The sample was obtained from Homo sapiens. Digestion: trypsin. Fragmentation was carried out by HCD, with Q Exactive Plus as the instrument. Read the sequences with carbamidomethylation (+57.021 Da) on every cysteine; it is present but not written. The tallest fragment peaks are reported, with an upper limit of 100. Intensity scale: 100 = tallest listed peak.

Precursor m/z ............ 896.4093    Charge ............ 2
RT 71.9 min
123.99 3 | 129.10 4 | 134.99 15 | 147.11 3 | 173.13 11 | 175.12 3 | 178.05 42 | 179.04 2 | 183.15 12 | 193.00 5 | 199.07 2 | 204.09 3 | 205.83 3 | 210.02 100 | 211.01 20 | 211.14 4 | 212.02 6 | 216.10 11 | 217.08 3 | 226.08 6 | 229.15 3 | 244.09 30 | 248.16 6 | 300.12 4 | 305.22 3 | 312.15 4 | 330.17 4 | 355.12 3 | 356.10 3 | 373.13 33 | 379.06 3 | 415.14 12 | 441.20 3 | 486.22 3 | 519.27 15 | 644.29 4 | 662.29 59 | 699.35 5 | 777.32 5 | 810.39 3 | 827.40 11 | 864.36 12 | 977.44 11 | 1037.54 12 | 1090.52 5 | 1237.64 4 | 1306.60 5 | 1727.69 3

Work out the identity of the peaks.
147.11: y1 +K; 248.16: y2 +T; 662.29: y6; 777.32: y7 +D; 864.36: y8 +S; 977.44: y9 +L; 1090.52: y10 +I; 1306.60: y12 +SE; 244.09: b2 +NE; 373.13: b3 +E; 486.22: b4 +L; 129.10: y1-H2O; 644.29: y6-H2O; 226.08: b2-H2O; 355.12: b3-H2O; 356.10: b3-NH3; 216.10: a2; 300.12: int SDP; 312.15: int ELS-H2O; 330.17: int ELS; 415.14: int DPSD

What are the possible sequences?
NEELSEILSDPSDDTK 0.99

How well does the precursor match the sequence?
Compared with the calculated m/z (896.4102), the error amounts to -1.0 ppm.

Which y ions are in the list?
y1, y2, y6, y7, y8, y9, y10 and y12.